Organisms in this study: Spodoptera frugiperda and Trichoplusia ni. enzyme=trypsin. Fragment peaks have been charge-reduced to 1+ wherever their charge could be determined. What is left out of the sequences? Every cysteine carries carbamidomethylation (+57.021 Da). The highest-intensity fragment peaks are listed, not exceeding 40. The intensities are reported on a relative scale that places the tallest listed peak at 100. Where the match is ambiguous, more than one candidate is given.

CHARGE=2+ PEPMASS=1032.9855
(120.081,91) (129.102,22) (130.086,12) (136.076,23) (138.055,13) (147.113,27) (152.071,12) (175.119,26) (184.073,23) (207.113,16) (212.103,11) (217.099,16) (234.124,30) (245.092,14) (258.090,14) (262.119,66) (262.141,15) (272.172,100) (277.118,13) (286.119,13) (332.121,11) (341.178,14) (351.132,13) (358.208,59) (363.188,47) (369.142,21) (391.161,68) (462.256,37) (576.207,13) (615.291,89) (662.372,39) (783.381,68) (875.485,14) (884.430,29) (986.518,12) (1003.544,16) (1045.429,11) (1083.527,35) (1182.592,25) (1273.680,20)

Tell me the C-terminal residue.
K (lysine).

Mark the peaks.
y1+ +K = 147.113, y3+ +PN = 358.208, y5+ +PC = 615.291, y7+ +PA = 783.381, y8+ +T = 884.430, y10+ +AQ = 1083.527, y11+ +V = 1182.592, b2+ +NF = 262.119, b3+ +E = 391.161, y1-H2O+ = 129.102, y1-NH3+ = 130.086, y3-NH3+ = 341.178, b2-NH3+ = 245.092, a2+ = 234.124, int PN = 212.103, int PC = 258.090, int FE = 277.118, imm F = 120.081, imm Y = 136.076

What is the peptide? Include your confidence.
NFEIESYVAQTPAPCPNK (near certain, 99%)

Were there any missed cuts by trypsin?
No, none.

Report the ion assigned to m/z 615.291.
Peak m/z 615.291 -> y5+: the last 5 residues (PCPNK), charge 1+.